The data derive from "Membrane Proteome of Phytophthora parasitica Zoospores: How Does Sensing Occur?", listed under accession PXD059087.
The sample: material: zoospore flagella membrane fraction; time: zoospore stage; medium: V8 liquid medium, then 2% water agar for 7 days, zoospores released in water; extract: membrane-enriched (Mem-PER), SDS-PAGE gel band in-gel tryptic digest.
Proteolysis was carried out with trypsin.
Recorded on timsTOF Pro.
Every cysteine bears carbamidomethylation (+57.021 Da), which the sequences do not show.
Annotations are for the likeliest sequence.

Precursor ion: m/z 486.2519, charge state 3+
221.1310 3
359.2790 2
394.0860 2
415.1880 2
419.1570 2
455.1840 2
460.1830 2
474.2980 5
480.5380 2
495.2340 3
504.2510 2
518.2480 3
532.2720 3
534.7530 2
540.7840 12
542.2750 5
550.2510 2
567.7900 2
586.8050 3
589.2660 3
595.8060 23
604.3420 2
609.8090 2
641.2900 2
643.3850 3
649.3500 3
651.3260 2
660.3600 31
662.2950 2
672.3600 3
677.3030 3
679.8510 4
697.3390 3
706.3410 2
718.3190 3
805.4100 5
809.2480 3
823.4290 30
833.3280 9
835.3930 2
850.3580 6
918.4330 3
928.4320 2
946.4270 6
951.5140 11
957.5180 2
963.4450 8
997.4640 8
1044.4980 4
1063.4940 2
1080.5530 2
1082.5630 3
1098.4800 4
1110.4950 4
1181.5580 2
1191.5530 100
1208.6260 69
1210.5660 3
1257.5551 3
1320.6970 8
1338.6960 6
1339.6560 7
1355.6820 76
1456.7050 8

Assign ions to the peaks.
* 474.2980 = y4
* 660.3600 = y6
* 823.4290 = y7
* 951.5140 = y8
* 1080.5530 = y9
* 540.7840 = y9(2+)
* 1208.6260 = y10
* 1355.6820 = y11
* 1098.4800 = b9
* 805.4100 = y7-H2O
* 532.2720 = y9-NH3(2+)
* 595.8060 = y10-H2O(2+)
* 221.1310 = a2
* 415.1880 = GEDL internal

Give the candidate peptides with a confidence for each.
1. TFQEKYGEDLVK - high, 99%

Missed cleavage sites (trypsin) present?
Yes, 1; the enzyme did not cut after K5.

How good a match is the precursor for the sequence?
+6.4 ppm, based on a calculated m/z of 486.2488.

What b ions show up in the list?
b9.